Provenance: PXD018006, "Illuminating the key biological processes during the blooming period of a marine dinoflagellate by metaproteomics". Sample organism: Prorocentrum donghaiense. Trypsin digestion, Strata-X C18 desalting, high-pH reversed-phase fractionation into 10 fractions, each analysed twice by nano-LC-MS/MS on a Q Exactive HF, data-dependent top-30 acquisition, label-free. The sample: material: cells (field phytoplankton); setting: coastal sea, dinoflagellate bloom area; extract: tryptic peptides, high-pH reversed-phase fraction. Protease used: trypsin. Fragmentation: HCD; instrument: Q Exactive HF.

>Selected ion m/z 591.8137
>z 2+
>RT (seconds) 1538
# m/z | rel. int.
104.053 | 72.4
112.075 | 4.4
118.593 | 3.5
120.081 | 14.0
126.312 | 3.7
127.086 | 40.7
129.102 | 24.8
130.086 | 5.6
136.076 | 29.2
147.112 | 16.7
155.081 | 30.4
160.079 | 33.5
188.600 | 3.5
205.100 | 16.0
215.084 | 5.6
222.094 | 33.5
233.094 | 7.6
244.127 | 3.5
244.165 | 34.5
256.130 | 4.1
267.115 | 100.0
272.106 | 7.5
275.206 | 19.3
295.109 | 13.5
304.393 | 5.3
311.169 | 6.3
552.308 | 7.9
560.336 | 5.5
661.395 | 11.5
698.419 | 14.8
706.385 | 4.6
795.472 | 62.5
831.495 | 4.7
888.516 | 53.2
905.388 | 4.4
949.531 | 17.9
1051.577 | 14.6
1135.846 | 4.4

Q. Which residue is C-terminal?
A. It is lysine (K).

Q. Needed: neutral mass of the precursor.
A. M = (m/z − 1.00728) × 2 = 1181.613 Da.

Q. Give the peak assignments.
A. 147.112 -> y1 +K, 275.206 -> y2 +K, 560.336 -> y5 +GLD, 661.395 -> y6 +T, 831.495 -> y8 +GL, 888.516 -> y9 +G, 1051.577 -> y10 +Y, 295.109 -> b2 +MY, 129.102 -> y1-H2O, 130.086 -> y1-NH3, 267.115 -> a2, 244.127 -> int DK, 104.053 -> immonium M, 136.076 -> immonium Y

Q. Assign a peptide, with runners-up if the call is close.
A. MYGGLTGLDKK (prob. 0.99)

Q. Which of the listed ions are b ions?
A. b2.

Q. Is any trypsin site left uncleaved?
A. 1 in total, after K10.